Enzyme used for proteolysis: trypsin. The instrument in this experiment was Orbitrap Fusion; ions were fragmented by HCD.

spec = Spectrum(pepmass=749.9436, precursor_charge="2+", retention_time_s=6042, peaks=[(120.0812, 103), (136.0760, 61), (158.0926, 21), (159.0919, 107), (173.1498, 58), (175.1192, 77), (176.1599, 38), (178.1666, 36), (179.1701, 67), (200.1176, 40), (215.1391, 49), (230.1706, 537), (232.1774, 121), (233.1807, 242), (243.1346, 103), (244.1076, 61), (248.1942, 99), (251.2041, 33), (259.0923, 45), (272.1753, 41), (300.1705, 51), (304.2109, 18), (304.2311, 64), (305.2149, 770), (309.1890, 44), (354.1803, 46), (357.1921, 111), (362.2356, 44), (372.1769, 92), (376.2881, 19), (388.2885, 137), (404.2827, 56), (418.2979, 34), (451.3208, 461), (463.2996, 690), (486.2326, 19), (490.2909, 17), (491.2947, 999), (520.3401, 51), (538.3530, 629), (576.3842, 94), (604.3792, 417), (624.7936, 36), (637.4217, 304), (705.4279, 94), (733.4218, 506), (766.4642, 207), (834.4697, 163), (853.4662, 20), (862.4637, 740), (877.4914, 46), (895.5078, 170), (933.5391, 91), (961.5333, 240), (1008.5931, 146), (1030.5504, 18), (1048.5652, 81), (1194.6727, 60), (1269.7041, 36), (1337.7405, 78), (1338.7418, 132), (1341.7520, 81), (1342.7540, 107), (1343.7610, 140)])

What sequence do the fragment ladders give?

The precursor's neutral mass is 1497.873 Da, given m/z 749.9436 and charge 2+.

From the C-terminus, the y series, with water plus one proton (19.018) as its origin:
y1 451.3208: +432.3030 = K(+304.21)
y2 538.3530: +87.0322 = S
y3 637.4217: +99.0687 = V
y4 766.4642: +129.0425 = E
y5 895.5078: +129.0436 = E
y6 1008.5931: +113.0853 = L/I
From the end of the y ladder to the whole peptide (MH+): 490.29 = W with the terminal +304.21

We read the b series from the N-terminus, starting from a proton (1.007):
b1 491.2947: +490.2874 = W with the terminal +304.21
b2 604.3792: +113.0845 = L/I
b3 733.4218: +129.0426 = E
b4 862.4637: +129.0419 = E
b5 961.5333: +99.0696 = V
b6 1048.5652: +87.0319 = S
(MH+ - H2O) less the final b ion: 432.30 = K(+304.21)

The spectrum matches [TMTpro]-WLEEVSK[TMTpro], whose calculated mass is 1497.869 Da. Telling L from I takes more than these masses.

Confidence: strong, 95%
Peak annotations: b(1) = 491.2947, cleaved tag = 305.2149, b(4) = 862.4637, a(1) = 463.2996, y(2) = 538.3530, b(3) = 733.4218, y(1) = 451.3208, b(2) = 604.3792, y(3) = 637.4217, b(5) = 961.5333, y(4) = 766.4642, y(5) = 895.5078, a(4) = 834.4697, y(6) = 1008.5931, immonium W = 159.0919, int. LE = 243.1346, a(3) = 705.4279, a(2) = 576.3842, int. LEE = 372.1769, a(5) = 933.5391, b(6) = 1048.5652, y(2)-H2O = 520.3401, int. LE-CO = 215.1391, y(5)-H2O = 877.4914, int. EE = 259.0923, b(6)-H2O = 1030.5504